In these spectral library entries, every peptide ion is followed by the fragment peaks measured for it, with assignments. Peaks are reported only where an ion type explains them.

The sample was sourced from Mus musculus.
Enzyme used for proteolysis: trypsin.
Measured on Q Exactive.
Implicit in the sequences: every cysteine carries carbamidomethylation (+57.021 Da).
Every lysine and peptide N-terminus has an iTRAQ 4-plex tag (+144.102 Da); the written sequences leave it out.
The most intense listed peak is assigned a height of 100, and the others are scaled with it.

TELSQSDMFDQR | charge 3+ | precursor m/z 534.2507
104.053 [15] <immonium M>; 120.081 [25] <immonium F>; 145.108 [26] <tag ion>; 175.119 [56] <y1+>; 286.151 [22] <y2-NH3+>; 303.177 [100] <y2+>;
375.198 [30] <b2+>; 418.205 [14] <y3+>; 488.284 [31] <b3+>; 557.305 [36] <b4-H2O+>; 565.274 [37] <y4+>; 696.313 [29] <y5+>;
811.341 [15] <y6+>; 898.371 [15] <y7+>; 905.434 [15] <b7+>
Match confidence: 99%

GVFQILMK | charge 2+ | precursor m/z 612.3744
120.081 [6] <immonium F>; 145.108 [12] <tag ion>; 174.135 [13] <a1+>; 202.130 [45] <b1+>; 242.150 [4] <int(QI)>; 273.204 [47] <a2+>;
276.134 [24] <int(FQ)>; 291.215 [77] <y1+>; 301.199 [63] <b2+>; 355.234 [3] <int(QIL)>; 375.203 [4] <int(VFQ)>; 389.218 [10] <int(FQI)>;
420.273 [29] <a3+>; 422.255 [85] <y2+>; 448.268 [49] <b3+>; 535.340 [81] <y3+>; 548.331 [16] <a4+>; 576.326 [100] <b4+>;
603.370 [3] <precursor-H2O++>; 603.862 [9] <precursor-NH3++>; 648.424 [45] <y4+>; 661.415 [7] <a5+>; 689.411 [42] <b5+>; 759.456 [20] <y5-NH3+>;
776.483 [19] <y5+>; 802.495 [16] <b6+>; 923.551 [33] <y6+>; 933.534 [3] <b7+>; 1022.618 [8] <y7+>
Match confidence: 99%